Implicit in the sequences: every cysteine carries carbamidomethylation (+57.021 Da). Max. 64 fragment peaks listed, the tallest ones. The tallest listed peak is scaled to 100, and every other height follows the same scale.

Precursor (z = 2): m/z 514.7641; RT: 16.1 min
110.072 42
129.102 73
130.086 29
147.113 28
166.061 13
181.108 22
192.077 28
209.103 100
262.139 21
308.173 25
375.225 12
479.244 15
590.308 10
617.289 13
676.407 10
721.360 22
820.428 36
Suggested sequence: AHVMNTIDK [secure]
Modifications: none
Elemental formula: C43H73N13O14S
Theoretical neutral mass: 1027.5121 Da
Precursor error: +1.5 ppm
Share of listed intensity explained: 87%
Bonds covered: 7 of 8
Neutral mass: 1027.514 Da
Order not shown by the fragments: N5-T6
Assigned peaks:
110.072 42 immonium H
129.102 73 y1-H2O
130.086 29 y1-NH3
147.113 28 y1
166.061 13 n/a
181.108 22 a2
192.077 28 n/a
209.103 100 b2
262.139 21 y2
308.173 25 b3
375.225 12 y3
479.244 15 y8++
590.308 10 y5
617.289 13 n/a
676.407 10 n/a
721.360 22 y6
820.428 36 y7

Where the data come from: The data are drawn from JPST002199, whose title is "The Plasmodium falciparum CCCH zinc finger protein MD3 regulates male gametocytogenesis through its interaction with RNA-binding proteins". The sample: organism: Plasmodium falciparum. Proteins were proteolysed with trypsin. The experiment used HCD for fragmentation.